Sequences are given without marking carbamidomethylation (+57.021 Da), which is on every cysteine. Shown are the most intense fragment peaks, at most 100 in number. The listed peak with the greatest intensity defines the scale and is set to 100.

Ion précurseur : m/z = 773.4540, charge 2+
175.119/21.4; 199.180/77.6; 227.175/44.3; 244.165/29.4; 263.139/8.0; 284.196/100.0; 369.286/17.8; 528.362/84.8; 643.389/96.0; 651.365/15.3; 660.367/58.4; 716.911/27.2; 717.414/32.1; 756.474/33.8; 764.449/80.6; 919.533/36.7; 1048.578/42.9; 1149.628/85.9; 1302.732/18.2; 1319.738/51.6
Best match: ILGLTEYLDRKPK 90% or ILGITEYLDRKPK 5%
Modified residues: none | Share of listed intensity explained: 95% | Backbone bonds with an ion: 10 of 12 | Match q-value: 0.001
Fragment assignments (top candidate):
199.180  a2
227.175  b2
244.165  y2
284.196  b3
528.362  y4
643.389  y5
651.365  y11-18^2+
660.367  y11^2+
716.911  y12^2+
717.414  y12^2+ iso1
756.474  y6
764.449  p-18^2+
919.533  y7
1048.578  y8
1149.628  y9
1302.732  b11
1319.738  y11

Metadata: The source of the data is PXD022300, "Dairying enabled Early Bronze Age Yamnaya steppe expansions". The protein sample was treated with trypsin for digestion. Tandem mass spectra were obtained on Q Exactive HF.